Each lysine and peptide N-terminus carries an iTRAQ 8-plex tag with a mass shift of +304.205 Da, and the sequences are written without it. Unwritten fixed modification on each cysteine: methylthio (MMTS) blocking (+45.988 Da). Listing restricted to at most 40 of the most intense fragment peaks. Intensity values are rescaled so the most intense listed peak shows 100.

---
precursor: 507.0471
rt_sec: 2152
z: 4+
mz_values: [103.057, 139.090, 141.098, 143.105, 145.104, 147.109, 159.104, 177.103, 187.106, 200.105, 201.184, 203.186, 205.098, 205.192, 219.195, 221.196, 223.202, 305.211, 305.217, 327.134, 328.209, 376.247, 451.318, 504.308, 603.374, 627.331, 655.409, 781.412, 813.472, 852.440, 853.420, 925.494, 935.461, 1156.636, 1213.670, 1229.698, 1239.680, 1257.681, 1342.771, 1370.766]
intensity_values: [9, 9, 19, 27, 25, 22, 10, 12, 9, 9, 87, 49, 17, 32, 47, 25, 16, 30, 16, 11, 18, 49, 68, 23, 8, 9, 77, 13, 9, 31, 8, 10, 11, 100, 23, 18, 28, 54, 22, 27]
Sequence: AQVARPGGDTIFGK (99%)
Modifications: only the fixed ones
Explained intensity: 49%
Bond coverage: 7 of 13
Protein: Adenosine 5'-monophosphoramidase HINT1 (HINT1, P49773)
Residues: 8-21
Neutral mass: 2024.159 Da
Assigned peaks: 177.103 is FG-CO internal | 205.098 is FG internal | 305.211 is tag ion | 328.209 is y3^2 | 376.247 is b1 | 451.318 is y1 | 504.308 is b2 | 603.374 is b3 | 655.409 is y3 | 1156.636 is b9 | 1239.680 is b10-H2O | 1257.681 is b10 | 1342.771 is a11 | 1370.766 is b11

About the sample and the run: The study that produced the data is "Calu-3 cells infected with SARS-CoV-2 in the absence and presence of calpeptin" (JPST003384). The sample is from Homo sapiens. Sample details: strain: Calu-3; material: cells. Proteins were cut into peptides with trypsin. Mass spectrometer used: TripleTOF 5600.